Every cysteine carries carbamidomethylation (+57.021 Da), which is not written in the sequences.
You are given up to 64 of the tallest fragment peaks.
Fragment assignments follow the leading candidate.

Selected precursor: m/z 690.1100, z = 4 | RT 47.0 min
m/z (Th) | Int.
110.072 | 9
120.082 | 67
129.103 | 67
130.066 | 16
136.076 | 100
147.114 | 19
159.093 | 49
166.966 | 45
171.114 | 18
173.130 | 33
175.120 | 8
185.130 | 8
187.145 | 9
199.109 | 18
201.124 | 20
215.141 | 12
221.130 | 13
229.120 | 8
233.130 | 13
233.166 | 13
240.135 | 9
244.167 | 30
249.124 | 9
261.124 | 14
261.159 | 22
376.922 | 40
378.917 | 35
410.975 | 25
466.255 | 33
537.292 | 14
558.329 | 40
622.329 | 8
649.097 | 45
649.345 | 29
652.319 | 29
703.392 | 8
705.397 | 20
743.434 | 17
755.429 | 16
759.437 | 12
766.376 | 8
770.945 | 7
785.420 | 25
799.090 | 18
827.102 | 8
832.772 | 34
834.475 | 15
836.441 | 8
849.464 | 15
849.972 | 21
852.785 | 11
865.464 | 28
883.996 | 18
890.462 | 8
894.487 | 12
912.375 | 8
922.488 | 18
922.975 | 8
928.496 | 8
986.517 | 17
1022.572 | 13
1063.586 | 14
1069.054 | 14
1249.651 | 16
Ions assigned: y(1) +K (147.114), y(2) +N (261.159), y(5) +PSL (558.329), y(6) +F (705.397), y(9) +TEK (1063.586), y(10) +W (1249.651), y(15)++ (922.488), y(16)++ +K (986.517), b(1) +[Acetyl]-K (171.114), y(1)-H2O (129.103), imm. F (120.082), imm. Y (136.076), imm. W (159.093)
Call: [Acetyl]-KVMRDNKGNYFLWTEKFPSLNK
Estimated probability: 90%
Formula: C127H193N33O34S | Monoisotopic mass: 2756.4108 Da | Bond coverage: 9 of 21 | Protein match: GRB2-related adapter protein 2 (GRAP2, O75791) | Organism: Homo sapiens | Stretches of unproven order: V2-N6, G8-L12, T14-K16, P18-L20

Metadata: The analysed material came from Homo sapiens. Fragmented using HCD.